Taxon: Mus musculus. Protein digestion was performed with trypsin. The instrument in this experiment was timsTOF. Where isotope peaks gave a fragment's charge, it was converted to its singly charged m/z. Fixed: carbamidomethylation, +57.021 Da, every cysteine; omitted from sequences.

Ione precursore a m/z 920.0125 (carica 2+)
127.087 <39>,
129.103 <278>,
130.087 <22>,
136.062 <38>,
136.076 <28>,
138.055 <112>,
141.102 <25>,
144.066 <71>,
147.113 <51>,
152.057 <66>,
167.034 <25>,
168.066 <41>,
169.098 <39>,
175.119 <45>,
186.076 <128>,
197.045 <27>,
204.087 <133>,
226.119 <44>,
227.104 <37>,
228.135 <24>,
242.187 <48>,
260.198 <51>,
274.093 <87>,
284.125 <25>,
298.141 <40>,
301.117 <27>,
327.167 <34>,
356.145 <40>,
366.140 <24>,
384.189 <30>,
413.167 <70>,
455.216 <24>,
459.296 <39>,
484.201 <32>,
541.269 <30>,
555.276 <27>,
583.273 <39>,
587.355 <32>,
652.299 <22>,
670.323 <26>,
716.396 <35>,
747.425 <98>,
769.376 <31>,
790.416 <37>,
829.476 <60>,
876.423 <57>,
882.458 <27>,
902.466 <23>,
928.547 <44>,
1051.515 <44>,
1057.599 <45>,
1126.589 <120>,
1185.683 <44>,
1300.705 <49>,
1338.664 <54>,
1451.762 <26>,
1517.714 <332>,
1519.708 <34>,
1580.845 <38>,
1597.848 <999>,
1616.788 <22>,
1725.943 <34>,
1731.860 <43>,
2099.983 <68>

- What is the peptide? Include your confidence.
  1. LKPAEDKEVLEQAQIK, 0.99

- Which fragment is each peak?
  129.103 y1-H2O, 130.087 y1-NH3, 147.113 y1, 242.187 b2, 260.198 y2, 298.141 PAE internal, 413.167 PAED internal, 459.296 y4, 587.355 y5, 716.396 y6, 790.416 b14(2+), 829.476 y7, 928.547 y8, 1057.599 y9, 1185.683 y10, 1300.705 y11, 1451.762 b13, 1580.845 y14-NH3, 1597.848 y14, 1725.943 y15